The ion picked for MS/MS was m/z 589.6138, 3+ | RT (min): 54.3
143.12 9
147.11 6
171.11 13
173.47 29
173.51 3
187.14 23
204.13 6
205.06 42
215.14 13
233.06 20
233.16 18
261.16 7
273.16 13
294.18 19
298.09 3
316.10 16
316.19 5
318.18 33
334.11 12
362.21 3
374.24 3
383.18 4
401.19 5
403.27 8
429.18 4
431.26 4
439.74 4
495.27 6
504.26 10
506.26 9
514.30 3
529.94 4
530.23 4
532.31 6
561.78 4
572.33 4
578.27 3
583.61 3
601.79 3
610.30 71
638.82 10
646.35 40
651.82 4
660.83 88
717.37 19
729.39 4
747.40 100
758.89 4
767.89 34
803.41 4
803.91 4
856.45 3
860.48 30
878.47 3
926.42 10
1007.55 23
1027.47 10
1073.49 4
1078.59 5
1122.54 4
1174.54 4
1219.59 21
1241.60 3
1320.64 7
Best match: C[Carboxymethyl]ATITPDEARVEEFK
Posterior probability: 99%
PTMs: carboxymethylation on C1 | Mass error: +0.2 ppm | Bond coverage: 10 of 14 | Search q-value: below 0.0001 | Observed mass: 1765.820 Da | Residues the ladder does not order: A9-E13
Peak identities: y1 at 147.11 | y2 at 294.18 | y7 at 878.47 | y7++ at 439.74 | y8++ at 504.26 | y9 at 1122.54 | y9++ at 561.78 | y10 at 1219.59 | y10++ at 610.30 | y11 at 1320.64 | y11++ at 660.83 | y12++ at 717.37 | y13++ at 767.89 | y14++ at 803.41 | b2 at 233.06 | b3 at 334.11 | y10-NH3++ at 601.79 | y11-H2O++ at 651.82 | y13-H2O++ at 758.89 | b3-H2O at 316.10 | b4-H2O at 429.18 | b5-H2O at 530.23 | a2 at 205.06 | prec-H2O+++ at 583.61 | int. TI-CO at 187.14 | int. TI at 215.14 | int. TIT at 316.19 | y14++ isotope at 803.91
Looks chimeric with: VAFITGGGTGIGK, 2+, precursor 589.33. Ions: b2 at 171.11 | y2 at 204.13 | b3 at 318.18 | y4 at 374.24 | b5 at 532.31 | b7 at 646.35 | y9 at 747.40 | y10 at 860.48 | y11 at 1007.55 | y12 at 1078.59

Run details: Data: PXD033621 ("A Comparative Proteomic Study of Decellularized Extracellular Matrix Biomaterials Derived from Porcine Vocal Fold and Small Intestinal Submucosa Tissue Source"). This sample is of Sus scrofa origin. The sample: material: vocal fold; treatment: native (not decellularized). For digestion, trypsin was used. Instrument: Orbitrap Fusion.